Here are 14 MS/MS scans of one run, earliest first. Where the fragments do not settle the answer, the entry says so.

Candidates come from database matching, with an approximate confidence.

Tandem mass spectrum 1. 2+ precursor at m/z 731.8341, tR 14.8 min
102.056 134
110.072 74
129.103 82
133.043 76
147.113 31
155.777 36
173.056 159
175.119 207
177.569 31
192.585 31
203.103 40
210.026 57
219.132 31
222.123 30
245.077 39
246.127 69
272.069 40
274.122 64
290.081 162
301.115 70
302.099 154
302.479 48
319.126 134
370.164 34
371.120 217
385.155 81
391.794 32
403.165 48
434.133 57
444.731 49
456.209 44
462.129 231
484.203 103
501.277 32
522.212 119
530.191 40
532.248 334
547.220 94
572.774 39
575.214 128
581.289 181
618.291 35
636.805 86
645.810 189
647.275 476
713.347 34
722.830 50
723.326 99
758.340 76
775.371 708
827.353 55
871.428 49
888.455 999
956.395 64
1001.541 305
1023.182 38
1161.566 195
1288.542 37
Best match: GDEC[+57.0215]ILKDNNER
Conf.: very high
Next best: none in contention
Cleavages seen: 8 of 11
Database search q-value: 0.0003
Protein's organism: Homo sapiens
Matched peaks:
m/z 102.056: imm. E
m/z 133.043: imm. C(cam)
m/z 173.056: b_2
m/z 175.119: y_1
m/z 245.077: int DE
m/z 246.127: int C[+57.0215]I-CO
m/z 272.069: int EC[+57.0215]-H2O
m/z 274.122: int C[+57.0215]I
m/z 290.081: int EC[+57.0215]
m/z 302.099: b_3
m/z 385.155: int EC[+57.0215]I-H2O
m/z 403.165: int EC[+57.0215]I
m/z 434.133: a_4
m/z 444.731: y_7^2+
m/z 462.129: b_4
m/z 501.277: y_8^2+
m/z 532.248: y_4
m/z 547.220: a_5
m/z 572.774: y_9-NH3^2+
m/z 575.214: b_5
m/z 581.289: y_9^2+
m/z 636.805: y_10-H2O^2+
m/z 645.810: y_10^2+
m/z 647.275: y_5
m/z 722.830: prec-H2O^2+
m/z 723.326: prec-NH3^2+
m/z 758.340: y_6-NH3
m/z 775.371: y_6
m/z 871.428: y_7-NH3
m/z 888.455: y_7
m/z 1001.541: y_8
m/z 1161.566: y_9
m/z 1288.542: b_11

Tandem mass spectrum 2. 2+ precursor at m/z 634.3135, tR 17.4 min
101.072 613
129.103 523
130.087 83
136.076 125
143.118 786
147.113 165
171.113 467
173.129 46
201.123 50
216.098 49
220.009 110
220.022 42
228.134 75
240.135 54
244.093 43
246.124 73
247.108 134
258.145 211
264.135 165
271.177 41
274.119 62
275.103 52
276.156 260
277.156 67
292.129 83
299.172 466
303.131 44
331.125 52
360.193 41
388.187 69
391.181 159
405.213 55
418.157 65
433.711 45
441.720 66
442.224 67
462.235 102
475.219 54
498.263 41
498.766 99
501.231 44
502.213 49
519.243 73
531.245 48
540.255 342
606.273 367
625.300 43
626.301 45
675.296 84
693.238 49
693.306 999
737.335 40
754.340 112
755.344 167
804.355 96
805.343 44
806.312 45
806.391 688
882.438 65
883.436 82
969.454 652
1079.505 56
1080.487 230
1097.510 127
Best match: AVQYLSSQDEK
Conf.: very high
Next best: none in contention
Cleavages seen: 9 of 10
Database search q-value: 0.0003
Protein's organism: Homo sapiens
Matched peaks:
m/z 101.072: imm. Q
m/z 129.103: y_1-H2O
m/z 130.087: y_1-NH3
m/z 136.076: imm. Y
m/z 143.118: a_2
m/z 147.113: y_1
m/z 171.113: b_2
m/z 173.129: int LS-CO
m/z 201.123: int LS
m/z 216.098: int SQ
m/z 228.134: int VQ
m/z 244.093: int QD
m/z 258.145: y_2-H2O
m/z 264.135: int QY-CO
m/z 271.177: a_3
m/z 276.156: y_2
m/z 277.156: int YL
m/z 292.129: int QY
m/z 299.172: b_3
m/z 303.131: int SSQ
m/z 331.125: int SQD
m/z 391.181: y_3
m/z 405.213: int QYL
m/z 418.157: int SSQD
m/z 462.235: b_4
m/z 501.231: y_4-H2O
m/z 502.213: y_4-NH3
m/z 519.243: y_4
m/z 540.255: y_9-H2O^2+
m/z 606.273: y_5
m/z 675.296: y_6-H2O
m/z 693.306: y_6
m/z 806.391: y_7
m/z 969.454: y_8
m/z 1079.505: y_9-H2O
m/z 1080.487: y_9-NH3
m/z 1097.510: y_9

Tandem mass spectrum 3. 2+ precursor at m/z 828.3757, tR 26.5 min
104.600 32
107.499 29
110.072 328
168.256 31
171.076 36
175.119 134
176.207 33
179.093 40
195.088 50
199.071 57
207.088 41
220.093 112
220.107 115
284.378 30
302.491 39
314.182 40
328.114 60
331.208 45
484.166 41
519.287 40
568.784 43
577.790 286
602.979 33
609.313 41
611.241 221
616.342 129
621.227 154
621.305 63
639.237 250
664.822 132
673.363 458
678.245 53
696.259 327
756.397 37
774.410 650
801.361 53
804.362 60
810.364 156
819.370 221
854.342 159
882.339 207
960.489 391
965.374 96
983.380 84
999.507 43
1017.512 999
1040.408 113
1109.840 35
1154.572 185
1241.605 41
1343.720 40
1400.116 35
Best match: [-17.0265]-QSESSHGWTGPSTGVR
Conf.: very high
Next best: none in contention
Cleavages seen: 12 of 15
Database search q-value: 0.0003
Protein's organism: Homo sapiens
Matched peaks:
m/z 110.072: imm. H
m/z 171.076: a_2
m/z 175.119: y_1
m/z 195.088: int HG
m/z 199.071: b_2
m/z 314.182: y_3-NH3
m/z 328.114: b_3
m/z 331.208: y_3
m/z 484.166: b_5-H2O
m/z 519.287: y_5
m/z 568.784: y_11-H2O^2+
m/z 577.790: y_11^2+
m/z 611.241: a_6
m/z 616.342: y_6
m/z 621.227: b_6-H2O
m/z 621.305: y_12^2+
m/z 639.237: b_6
m/z 664.822: y_13^2+
m/z 673.363: y_7
m/z 678.245: b_7-H2O
m/z 696.259: b_7
m/z 756.397: y_8-H2O
m/z 774.410: y_8
m/z 819.370: prec-H2O^2+
m/z 854.342: a_8
m/z 882.339: b_8
m/z 960.489: y_9
m/z 965.374: b_9-H2O
m/z 983.380: b_9
m/z 999.507: y_10-H2O
m/z 1017.512: y_10
m/z 1040.408: b_10
m/z 1154.572: y_11
m/z 1241.605: y_12

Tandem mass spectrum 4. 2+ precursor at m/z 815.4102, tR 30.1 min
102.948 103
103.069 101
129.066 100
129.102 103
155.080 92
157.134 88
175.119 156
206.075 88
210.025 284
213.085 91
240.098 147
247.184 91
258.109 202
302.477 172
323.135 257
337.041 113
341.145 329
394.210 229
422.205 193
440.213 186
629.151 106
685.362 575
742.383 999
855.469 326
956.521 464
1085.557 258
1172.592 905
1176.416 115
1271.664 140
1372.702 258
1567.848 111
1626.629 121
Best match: EQTVSETLGPGGEAVR
Conf.: very high
Next best: none in contention
Cleavages seen: 9 of 15
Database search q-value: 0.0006
Protein's organism: Homo sapiens
Matched peaks:
m/z 155.080: int GP
m/z 175.119: y_1
m/z 240.098: b_2-H2O
m/z 258.109: b_2
m/z 341.145: b_3-H2O
m/z 440.213: b_4-H2O
m/z 685.362: y_7
m/z 742.383: y_8
m/z 855.469: y_9
m/z 956.521: y_10
m/z 1085.557: y_11
m/z 1172.592: y_12
m/z 1271.664: y_13
m/z 1372.702: y_14

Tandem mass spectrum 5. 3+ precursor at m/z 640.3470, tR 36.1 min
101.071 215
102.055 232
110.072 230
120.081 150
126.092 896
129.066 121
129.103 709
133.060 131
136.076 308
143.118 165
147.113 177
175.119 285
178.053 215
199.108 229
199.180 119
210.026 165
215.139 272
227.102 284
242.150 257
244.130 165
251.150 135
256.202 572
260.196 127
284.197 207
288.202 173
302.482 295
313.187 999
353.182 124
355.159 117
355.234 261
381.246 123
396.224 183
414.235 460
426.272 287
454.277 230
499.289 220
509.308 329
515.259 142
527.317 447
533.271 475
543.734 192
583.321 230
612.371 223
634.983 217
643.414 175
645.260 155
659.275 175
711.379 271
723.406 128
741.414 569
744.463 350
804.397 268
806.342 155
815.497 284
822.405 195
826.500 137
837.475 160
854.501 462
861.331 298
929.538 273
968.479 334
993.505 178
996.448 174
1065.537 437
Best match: KEQLLELPEQQEGHLK
Conf.: very high
Next best: none in contention
Cleavages seen: 10 of 15
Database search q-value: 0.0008
Protein's organism: Homo sapiens
Matched peaks:
m/z 101.071: imm. Q
m/z 102.055: imm. E
m/z 110.072: imm. H
m/z 129.103: y_1-H2O
m/z 147.113: y_1
m/z 260.196: y_2
m/z 355.159: int PEQ
m/z 355.234: int QLL
m/z 454.277: y_4
m/z 499.289: b_4
m/z 533.271: y_9^2+
m/z 583.321: y_5
m/z 612.371: b_5
m/z 711.379: y_6
m/z 723.406: b_6-H2O
m/z 741.414: b_6
m/z 822.405: y_7-NH3
m/z 826.500: a_7
m/z 837.475: b_7-NH3
m/z 854.501: b_7
m/z 968.479: y_8
m/z 1065.537: y_9

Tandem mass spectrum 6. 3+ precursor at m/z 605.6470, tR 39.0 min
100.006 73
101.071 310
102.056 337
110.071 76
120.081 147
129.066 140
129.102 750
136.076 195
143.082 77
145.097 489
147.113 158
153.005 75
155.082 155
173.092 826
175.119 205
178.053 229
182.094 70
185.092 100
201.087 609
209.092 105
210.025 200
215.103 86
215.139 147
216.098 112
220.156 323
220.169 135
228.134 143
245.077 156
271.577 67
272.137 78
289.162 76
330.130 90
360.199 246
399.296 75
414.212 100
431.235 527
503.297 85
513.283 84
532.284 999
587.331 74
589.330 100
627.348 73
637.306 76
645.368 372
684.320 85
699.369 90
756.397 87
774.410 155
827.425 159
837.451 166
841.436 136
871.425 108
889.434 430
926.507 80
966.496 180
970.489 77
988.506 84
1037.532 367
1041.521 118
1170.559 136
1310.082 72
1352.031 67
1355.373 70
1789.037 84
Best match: AEELKQQVDELTAANR
Conf.: very high
Next best: none in contention
Cleavages seen: 12 of 15
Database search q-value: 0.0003
Protein's organism: Homo sapiens
Matched peaks:
m/z 101.071: imm. Q
m/z 102.056: imm. E
m/z 143.082: int AA
m/z 173.092: a_2
m/z 175.119: y_1
m/z 201.087: b_2
m/z 215.103: int VD
m/z 215.139: int LT
m/z 228.134: int QV
m/z 245.077: int DE
m/z 272.137: y_2-NH3
m/z 289.162: y_2
m/z 330.130: b_3
m/z 360.199: y_3
m/z 414.212: b_7^2+
m/z 431.235: y_4
m/z 532.284: y_5
m/z 645.368: y_6
m/z 699.369: b_6
m/z 756.397: y_7-H2O
m/z 774.410: y_7
m/z 827.425: b_7
m/z 871.425: y_8-H2O
m/z 889.434: y_8
m/z 970.489: y_9-H2O
m/z 988.506: y_9
m/z 1041.521: b_9
m/z 1170.559: b_10

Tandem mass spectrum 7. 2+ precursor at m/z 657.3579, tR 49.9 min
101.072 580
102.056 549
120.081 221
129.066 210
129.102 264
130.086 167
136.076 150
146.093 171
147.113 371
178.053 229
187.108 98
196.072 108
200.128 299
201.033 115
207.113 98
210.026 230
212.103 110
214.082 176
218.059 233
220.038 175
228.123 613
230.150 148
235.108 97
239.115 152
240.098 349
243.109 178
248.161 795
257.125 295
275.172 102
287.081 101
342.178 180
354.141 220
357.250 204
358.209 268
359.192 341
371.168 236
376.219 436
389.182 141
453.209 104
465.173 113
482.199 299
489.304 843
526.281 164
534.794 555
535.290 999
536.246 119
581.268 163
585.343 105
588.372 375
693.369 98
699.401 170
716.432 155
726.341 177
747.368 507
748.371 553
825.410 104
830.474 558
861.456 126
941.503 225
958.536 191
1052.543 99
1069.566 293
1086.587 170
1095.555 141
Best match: unknown

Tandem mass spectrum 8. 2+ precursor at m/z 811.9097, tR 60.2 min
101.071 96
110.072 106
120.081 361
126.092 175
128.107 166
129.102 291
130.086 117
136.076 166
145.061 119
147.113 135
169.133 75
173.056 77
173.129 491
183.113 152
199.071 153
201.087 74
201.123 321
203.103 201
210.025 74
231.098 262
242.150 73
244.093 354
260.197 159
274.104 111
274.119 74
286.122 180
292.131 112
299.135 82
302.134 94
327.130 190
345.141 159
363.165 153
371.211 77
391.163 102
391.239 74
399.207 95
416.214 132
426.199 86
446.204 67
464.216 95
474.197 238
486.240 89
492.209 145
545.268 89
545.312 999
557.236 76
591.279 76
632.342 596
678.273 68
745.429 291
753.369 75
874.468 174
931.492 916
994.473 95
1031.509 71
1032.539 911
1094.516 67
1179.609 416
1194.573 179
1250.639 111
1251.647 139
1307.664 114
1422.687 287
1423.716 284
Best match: no confident match

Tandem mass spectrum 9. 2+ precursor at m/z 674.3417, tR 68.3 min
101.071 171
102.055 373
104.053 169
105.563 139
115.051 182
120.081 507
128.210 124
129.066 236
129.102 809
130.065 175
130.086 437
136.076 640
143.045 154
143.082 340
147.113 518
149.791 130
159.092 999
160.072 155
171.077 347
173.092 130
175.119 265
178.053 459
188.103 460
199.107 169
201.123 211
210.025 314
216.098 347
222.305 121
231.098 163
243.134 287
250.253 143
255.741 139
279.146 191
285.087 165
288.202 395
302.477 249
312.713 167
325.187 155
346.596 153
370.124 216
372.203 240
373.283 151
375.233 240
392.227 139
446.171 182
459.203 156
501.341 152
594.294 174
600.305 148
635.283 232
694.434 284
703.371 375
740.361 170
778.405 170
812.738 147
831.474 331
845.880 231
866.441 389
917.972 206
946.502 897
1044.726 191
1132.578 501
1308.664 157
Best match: NTWDC[+57.0215]GLQILK
Conf.: high
Next best: none in contention
Cleavages seen: 6 of 10
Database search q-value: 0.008
Protein's organism: Homo sapiens
Matched peaks:
m/z 101.071: imm. Q
m/z 129.102: y_1-H2O
m/z 130.086: y_1-NH3
m/z 147.113: y_1
m/z 159.092: imm. W
m/z 188.103: a_2
m/z 216.098: b_2
m/z 373.283: y_3
m/z 446.171: int DC[+57.0215]GL
m/z 459.203: int C[+57.0215]GLQ
m/z 501.341: y_4
m/z 831.474: y_7
m/z 946.502: y_8
m/z 1132.578: y_9

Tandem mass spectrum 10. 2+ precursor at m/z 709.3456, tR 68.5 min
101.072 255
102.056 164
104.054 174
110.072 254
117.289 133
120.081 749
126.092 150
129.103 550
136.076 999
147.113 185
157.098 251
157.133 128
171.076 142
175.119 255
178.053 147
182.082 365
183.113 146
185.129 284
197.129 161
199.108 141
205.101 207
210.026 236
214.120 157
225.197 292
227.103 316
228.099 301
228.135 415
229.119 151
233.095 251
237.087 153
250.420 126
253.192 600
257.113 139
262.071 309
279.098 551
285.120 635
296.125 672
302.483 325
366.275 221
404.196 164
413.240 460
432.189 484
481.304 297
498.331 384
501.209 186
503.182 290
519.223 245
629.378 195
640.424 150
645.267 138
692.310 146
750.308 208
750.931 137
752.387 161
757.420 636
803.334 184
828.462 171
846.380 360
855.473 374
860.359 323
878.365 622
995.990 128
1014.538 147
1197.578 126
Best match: no reliable match

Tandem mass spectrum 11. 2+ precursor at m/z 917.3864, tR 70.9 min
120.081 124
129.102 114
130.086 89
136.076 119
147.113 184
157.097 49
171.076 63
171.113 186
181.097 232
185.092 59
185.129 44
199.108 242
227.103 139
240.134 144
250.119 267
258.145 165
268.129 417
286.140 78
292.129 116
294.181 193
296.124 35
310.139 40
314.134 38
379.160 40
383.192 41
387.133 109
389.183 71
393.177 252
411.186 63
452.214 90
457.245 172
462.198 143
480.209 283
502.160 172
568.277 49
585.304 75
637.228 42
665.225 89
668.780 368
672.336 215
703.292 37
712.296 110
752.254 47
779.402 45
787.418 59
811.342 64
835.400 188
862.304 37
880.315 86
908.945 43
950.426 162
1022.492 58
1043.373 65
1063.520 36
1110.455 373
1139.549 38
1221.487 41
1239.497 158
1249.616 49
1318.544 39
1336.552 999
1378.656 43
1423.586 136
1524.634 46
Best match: [-17.0265]-QTPTSPEC[+57.0215]DYSQYFK
Conf.: very high
Next best: none in contention
Cleavages seen: 13 of 14
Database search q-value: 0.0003
Protein's organism: Homo sapiens
Matched peaks:
m/z 120.081: imm. F
m/z 129.102: y_1-H2O
m/z 130.086: y_1-NH3
m/z 136.076: imm. Y
m/z 147.113: y_1
m/z 171.113: int TP-CO
m/z 181.097: int TP-H2O
m/z 185.092: a_2
m/z 199.108: int TP
m/z 227.103: int PE
m/z 268.129: int PTS-H2O
m/z 286.140: int PTS
m/z 292.129: b_3-H2O
m/z 294.181: y_2
m/z 296.124: int SPE-H2O
m/z 310.139: b_3
m/z 314.134: int SPE
m/z 379.160: int YSQ
m/z 383.192: a_4
m/z 387.133: int PEC[+57.0215]
m/z 393.177: b_4-H2O
m/z 411.186: b_4
m/z 457.245: y_3
m/z 480.209: b_5-H2O
m/z 502.160: int PEC[+57.0215]D
m/z 568.277: y_4-NH3
m/z 585.304: y_4
m/z 665.225: int PEC[+57.0215]DY
m/z 668.780: y_10^2+
m/z 672.336: y_5
m/z 703.292: y_11-H2O^2+
m/z 712.296: y_11^2+
m/z 752.254: int PEC[+57.0215]DYS
m/z 811.342: y_13^2+
m/z 835.400: y_6
m/z 950.426: y_7
m/z 1110.455: y_8
m/z 1221.487: y_9-H2O
m/z 1239.497: y_9
m/z 1318.544: y_10-H2O
m/z 1336.552: y_10
m/z 1423.586: y_11
m/z 1524.634: y_12
Probably mixed in: QTNLENLDQAFSVAER, charge 2, m/z 917.95; its peaks: y_7 779.402, y_9 1022.492, y_11 1249.616, y_12 1378.656

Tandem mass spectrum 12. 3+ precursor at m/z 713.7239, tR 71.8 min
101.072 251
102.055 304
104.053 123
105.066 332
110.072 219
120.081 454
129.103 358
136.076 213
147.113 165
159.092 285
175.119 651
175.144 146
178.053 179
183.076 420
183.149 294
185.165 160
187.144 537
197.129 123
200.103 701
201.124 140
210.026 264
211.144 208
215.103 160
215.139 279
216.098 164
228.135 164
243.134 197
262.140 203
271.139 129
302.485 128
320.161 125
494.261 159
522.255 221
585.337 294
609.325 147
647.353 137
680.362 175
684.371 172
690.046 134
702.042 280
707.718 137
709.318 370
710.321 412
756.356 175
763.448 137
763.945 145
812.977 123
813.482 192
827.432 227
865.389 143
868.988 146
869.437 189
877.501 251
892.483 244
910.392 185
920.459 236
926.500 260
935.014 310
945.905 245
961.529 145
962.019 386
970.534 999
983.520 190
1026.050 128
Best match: AQADEVLQLREELEALRR
Conf.: high
Next best: none in contention
Cleavages seen: 7 of 17
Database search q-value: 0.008
Protein's organism: Homo sapiens
Matched peaks:
m/z 101.072: imm. Q
m/z 102.055: imm. E
m/z 175.119: y_1
m/z 183.076: b_2-NH3
m/z 200.103: b_2
m/z 271.139: b_3
m/z 690.046: y_17^3+
m/z 707.718: prec-H2O^3+
m/z 763.448: y_12^2+
m/z 763.945: y_12^2+ M+1
m/z 812.977: y_13^2+
m/z 813.482: y_13^2+ M+1
m/z 868.988: y_14-NH3^2+
m/z 877.501: y_14^2+
m/z 926.500: y_15-NH3^2+
m/z 935.014: y_15^2+
m/z 961.529: y_16-H2O^2+
m/z 962.019: y_16-NH3^2+
m/z 970.534: y_16^2+
m/z 1026.050: y_17-NH3^2+

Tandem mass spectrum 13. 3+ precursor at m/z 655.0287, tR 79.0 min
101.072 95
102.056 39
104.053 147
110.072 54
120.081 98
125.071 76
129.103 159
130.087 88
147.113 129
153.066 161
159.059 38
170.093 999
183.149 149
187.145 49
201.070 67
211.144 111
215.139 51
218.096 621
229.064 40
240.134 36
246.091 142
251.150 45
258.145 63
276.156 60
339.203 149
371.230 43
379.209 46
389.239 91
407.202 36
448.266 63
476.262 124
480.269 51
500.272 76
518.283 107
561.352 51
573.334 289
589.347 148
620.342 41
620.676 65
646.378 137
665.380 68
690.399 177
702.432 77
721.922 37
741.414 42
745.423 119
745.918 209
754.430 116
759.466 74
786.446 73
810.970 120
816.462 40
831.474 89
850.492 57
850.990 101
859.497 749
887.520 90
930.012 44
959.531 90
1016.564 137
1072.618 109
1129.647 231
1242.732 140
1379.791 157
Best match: NMPLQHLLEQIKELEK
Conf.: very high
Next best: none in contention
Cleavages seen: 14 of 15
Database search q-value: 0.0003
Protein's organism: Homo sapiens
Matched peaks:
m/z 101.072: imm. Q
m/z 102.056: imm. E
m/z 104.053: imm. M
m/z 110.072: imm. H
m/z 129.103: y_1-H2O
m/z 130.087: y_1-NH3
m/z 147.113: y_1
m/z 183.149: int PL-CO
m/z 211.144: int PL
m/z 218.096: a_2
m/z 229.064: b_2-NH3
m/z 246.091: b_2
m/z 251.150: int HL
m/z 258.145: y_2-H2O
m/z 276.156: y_2
m/z 339.203: int PLQ
m/z 371.230: y_3-H2O
m/z 379.209: int LQH
m/z 389.239: y_3
m/z 476.262: int PLQH
m/z 500.272: y_4-H2O
m/z 518.283: y_4
m/z 573.334: y_14^3+
m/z 589.347: int PLQHL
m/z 646.378: y_5
m/z 690.399: y_11^2+
m/z 702.432: int PLQHLL
m/z 745.423: y_12-H2O^2+
m/z 745.918: y_12-NH3^2+
m/z 754.430: y_12^2+
m/z 759.466: y_6
m/z 810.970: y_13^2+
m/z 850.492: y_14-H2O^2+
m/z 850.990: y_14-NH3^2+
m/z 859.497: y_14^2+
m/z 887.520: y_7
m/z 1016.564: y_8
m/z 1129.647: y_9
m/z 1242.732: y_10
m/z 1379.791: y_11

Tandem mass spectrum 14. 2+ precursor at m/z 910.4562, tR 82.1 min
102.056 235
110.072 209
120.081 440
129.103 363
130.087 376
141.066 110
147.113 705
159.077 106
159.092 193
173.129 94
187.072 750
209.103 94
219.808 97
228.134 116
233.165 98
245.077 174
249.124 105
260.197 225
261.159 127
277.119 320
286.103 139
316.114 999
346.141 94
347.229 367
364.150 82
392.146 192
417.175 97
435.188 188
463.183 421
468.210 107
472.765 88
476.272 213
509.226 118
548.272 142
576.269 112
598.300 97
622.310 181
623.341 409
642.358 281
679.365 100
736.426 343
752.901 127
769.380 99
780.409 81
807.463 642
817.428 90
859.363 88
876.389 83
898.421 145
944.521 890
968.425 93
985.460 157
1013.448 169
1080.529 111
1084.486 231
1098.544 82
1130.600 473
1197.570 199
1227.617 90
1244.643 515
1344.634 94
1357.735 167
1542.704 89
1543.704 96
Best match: ADEFLNWHALFESIK
Conf.: very high
Next best: none in contention
Cleavages seen: 13 of 14
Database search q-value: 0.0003
Protein's organism: Homo sapiens
Matched peaks:
m/z 102.056: imm. E
m/z 110.072: imm. H
m/z 120.081: imm. F
m/z 129.103: y_1-H2O
m/z 130.087: y_1-NH3
m/z 147.113: y_1
m/z 159.077: a_2
m/z 159.092: imm. W
m/z 187.072: b_2
m/z 209.103: int HA
m/z 228.134: int LN
m/z 233.165: int FL-CO
m/z 245.077: int DE
m/z 249.124: int EF-CO
m/z 260.197: y_2
m/z 261.159: int FL
m/z 277.119: int EF
m/z 316.114: b_3
m/z 346.141: int FES-H2O
m/z 347.229: y_3
m/z 364.150: int FES
m/z 392.146: int DEF
m/z 435.188: a_4
m/z 463.183: b_4
m/z 472.765: y_8^2+
m/z 476.272: y_4
m/z 509.226: int NWHA
m/z 548.272: a_5
m/z 576.269: b_5
m/z 623.341: y_5
m/z 679.365: y_11^2+
m/z 736.426: y_6
m/z 752.901: y_12^2+
m/z 807.463: y_7
m/z 817.428: y_13^2+
m/z 859.363: b_7-NH3
m/z 876.389: b_7
m/z 944.521: y_8
m/z 985.460: a_8
m/z 1013.448: b_8
m/z 1084.486: b_9
m/z 1130.600: y_9
m/z 1197.570: b_10
m/z 1227.617: y_10-NH3
m/z 1244.643: y_10
m/z 1344.634: b_11
m/z 1357.735: y_11
m/z 1542.704: b_13-H2O
m/z 1543.704: b_13-H2O M+1

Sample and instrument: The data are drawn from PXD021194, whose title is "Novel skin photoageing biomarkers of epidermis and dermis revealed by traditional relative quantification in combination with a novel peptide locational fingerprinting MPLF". This sample is of Homo sapiens origin. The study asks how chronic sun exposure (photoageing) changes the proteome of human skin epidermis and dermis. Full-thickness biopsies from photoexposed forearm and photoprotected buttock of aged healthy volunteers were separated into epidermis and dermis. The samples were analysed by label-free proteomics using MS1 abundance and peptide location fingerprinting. Recorded for this sample: material: skin epidermis. Proteins were digested with trypsin. Fragmentation by HCD; spectra measured on Q Exactive.